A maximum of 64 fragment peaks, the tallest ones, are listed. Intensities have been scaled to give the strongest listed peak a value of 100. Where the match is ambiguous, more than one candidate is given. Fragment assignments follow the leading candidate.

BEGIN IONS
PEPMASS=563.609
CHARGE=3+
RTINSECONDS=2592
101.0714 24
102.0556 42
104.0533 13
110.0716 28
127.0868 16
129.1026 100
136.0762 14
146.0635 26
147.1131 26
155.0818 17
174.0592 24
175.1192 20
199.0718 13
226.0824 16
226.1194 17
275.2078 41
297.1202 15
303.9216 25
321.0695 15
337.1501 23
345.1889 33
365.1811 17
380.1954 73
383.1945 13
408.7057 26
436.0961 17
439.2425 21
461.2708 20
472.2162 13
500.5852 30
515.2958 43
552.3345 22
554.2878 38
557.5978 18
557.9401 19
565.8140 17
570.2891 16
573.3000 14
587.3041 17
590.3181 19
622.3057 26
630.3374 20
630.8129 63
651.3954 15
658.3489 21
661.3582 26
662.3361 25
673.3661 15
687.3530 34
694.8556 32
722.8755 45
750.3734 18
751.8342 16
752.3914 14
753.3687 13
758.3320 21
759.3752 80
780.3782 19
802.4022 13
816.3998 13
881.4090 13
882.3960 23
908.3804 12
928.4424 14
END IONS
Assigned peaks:
mz,ion
147.1131,y1 +K
275.2078,y2 +K
461.2708,y4 +AD
590.3181,y5 +E
661.3582,y6 +A
573.3000,y10 2+
630.8129,y11 2+ +D
687.3530,y12 2+ +I
722.8755,y13 2+ +A
129.1026,y1-H2O
622.3057,y11-NH3 2+
226.0824,b2-H2O
297.1202,b3-H2O
881.4090,b8-H2O
882.3960,b8-NH3
102.0556,a1
472.2162,int DRAE
101.0714,imm Q
Best candidate: ENAIDRAEQAEADKK at M+1 (uncertain) / EN(+0.98)AIDRAEQAEADKK (outside chance) / EN(+0.98)ALDRAEQAEADKK (outside chance)
Precursor neutral mass: 1687.805 Da (M+1 peak)

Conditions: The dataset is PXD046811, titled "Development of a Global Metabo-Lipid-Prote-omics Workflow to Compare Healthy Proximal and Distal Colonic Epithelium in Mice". Sample from Mus musculus. Sample details: genotype: wild type; health: healthy. Enzyme: trypsin. MS2 spectra: HCD, acquired on Q Exactive HF-X.